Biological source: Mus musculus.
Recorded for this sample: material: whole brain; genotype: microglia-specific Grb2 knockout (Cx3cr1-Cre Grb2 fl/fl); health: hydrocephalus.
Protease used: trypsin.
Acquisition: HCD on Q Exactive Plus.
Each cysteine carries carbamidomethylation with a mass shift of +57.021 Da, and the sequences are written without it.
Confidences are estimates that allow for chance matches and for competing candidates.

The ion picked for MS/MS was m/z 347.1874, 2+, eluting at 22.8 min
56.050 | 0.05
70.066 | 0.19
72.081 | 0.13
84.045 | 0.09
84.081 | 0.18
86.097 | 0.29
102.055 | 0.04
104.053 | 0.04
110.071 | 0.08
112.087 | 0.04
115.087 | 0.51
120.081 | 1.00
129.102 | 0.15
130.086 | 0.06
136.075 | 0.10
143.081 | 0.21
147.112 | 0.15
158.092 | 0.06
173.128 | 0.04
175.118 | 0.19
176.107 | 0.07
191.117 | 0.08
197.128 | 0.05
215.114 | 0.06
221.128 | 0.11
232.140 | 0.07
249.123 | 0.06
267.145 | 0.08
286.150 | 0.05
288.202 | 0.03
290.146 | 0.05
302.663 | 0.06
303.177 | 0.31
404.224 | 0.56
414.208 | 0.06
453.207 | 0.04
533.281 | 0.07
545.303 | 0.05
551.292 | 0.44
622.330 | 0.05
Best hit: AAFTAGR (0.99)
Modifications: none; Organism: Mus musculus; Measured neutral mass: 692.360 Da
Fragment assignments: y1 = 175.12, y2 = 232.14, y3 = 303.18, y4 = 404.22, y5 = 551.29, y6 = 622.33, b2 = 143.08, b3 = 290.15, y1-NH3 = 158.09, y2-NH3 = 215.11, y3-NH3 = 286.15, y5-H2O = 533.28, y5-H2O++ = 267.15, y6-H2O++ = 302.66, a2 = 115.09, int(FT-CO) = 221.13, int(FT) = 249.12, imm(R-NH3) = 112.09, imm(F) = 120.08